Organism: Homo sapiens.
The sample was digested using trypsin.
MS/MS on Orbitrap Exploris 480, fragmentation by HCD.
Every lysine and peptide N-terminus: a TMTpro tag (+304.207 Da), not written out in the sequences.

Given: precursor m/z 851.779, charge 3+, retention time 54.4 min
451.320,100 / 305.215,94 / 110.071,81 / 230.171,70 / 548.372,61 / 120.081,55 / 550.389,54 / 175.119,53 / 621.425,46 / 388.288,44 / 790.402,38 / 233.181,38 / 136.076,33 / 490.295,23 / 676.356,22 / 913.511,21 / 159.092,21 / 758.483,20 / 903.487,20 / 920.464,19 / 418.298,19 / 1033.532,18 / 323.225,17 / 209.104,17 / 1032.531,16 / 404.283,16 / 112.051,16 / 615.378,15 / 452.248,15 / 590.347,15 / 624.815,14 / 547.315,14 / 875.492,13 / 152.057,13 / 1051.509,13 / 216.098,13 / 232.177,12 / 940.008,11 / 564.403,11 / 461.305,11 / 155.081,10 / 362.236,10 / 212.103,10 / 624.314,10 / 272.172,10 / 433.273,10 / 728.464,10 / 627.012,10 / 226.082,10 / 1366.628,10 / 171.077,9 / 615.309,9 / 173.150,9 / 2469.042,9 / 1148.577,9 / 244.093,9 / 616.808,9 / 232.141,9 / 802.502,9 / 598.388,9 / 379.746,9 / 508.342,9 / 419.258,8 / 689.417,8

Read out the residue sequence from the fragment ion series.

Precursor neutral mass is 2552.315 Da (m/z 851.779, charge state 3+).

y ions, from the C-terminus, starting at water plus a proton (19.018):
y1 451.320: +432.302 = K(+304.21)
y2 550.389: +99.069 = V
y3 621.425: +71.036 = A
y4 758.483: +137.058 = H
What remains between the final y ion and the whole peptide (MH+)? 1794.84 = an unresolved gap

The b series goes from the N-terminus, and its starting value is a proton (1.007):
b1 362.236: +361.229 = G with the terminal +304.21
b2 419.258: +57.022 = G
b3 490.295: +71.037 = A
b4 547.315: +57.020 = G
b5 676.356: +129.041 = E
b6 790.402: +114.046 = N
b7 903.487: +113.085 = L/I
b8 1032.531: +129.044 = E

Between the cleavages of b 1032.531 and y 758.483, by the precursor mass: 763.32 = an unresolved gap

So far the sequence reads GGAGENLE(763.32 Da)HAVK, with masses in place of the unread parts. Each L may be isoleucine.

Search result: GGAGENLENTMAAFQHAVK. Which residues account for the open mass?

NTMAAFQ accounts for the 763.32 gap (calc. 763.332).
Total: 2552.330 Da calculated, 2552.315 Da from the precursor.

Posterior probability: 99%
Assigned peaks: y1 451.32; y2 550.39; y3 621.43; y4 758.48; y4++ 379.75; b1 362.24; b2 419.26; b3 490.30; b4 547.32; b5 676.36; b6 790.40; b7 903.49; b8 1032.53; a7 875.49; H immonium 110.07; F immonium 120.08; intact tag 305.22; b8 iso1 1033.53